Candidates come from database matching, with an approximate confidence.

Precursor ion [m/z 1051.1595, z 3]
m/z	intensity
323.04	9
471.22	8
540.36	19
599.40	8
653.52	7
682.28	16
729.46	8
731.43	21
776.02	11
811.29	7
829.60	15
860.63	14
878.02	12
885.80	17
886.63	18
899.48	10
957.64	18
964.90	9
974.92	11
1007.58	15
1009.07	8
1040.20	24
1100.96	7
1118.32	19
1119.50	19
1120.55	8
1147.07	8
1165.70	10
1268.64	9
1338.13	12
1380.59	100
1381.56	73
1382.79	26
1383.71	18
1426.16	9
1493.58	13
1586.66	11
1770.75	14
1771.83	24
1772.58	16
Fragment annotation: 731.43: y7; 860.63: y8; 957.64: y9; 1380.59: y13; 1493.58: y14; 323.04: b6(2+); 1118.32: b10; 1586.66: b15; 829.60: b16(2+); 1770.75: b17; 885.80: b17(2+); 1268.64: b12-18; 1040.20: b20-18(2+); 1381.56: y13 M+1
Peptide matches:
1) AGDRDEPDMMPAATQALPTQPPEGAAEEVR picked at isotope +1 | 90%
Theoretical neutral mass: 3149.4394 Da | Cleavages seen: 8 of 29 | From protein: Cell division protein DedD (dedD, P09549) | Location: 47-76 | Protein's organism: Escherichia coli | Observed mass: 3150.457 Da (M+1 peak) | Residues whose order the peaks leave open: A1-E6, P7-M10, P11-Q15, P18-P21, G24-R30

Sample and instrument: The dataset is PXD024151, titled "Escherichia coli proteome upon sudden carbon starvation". The sample under study is from Escherichia coli. Recorded for this sample: material: cells. The peptides come from proteins digested with trypsin. Precursors were fragmented using CID; instrument: LTQ Orbitrap Elite. Fragment m/z values are accurate only to about 0.5.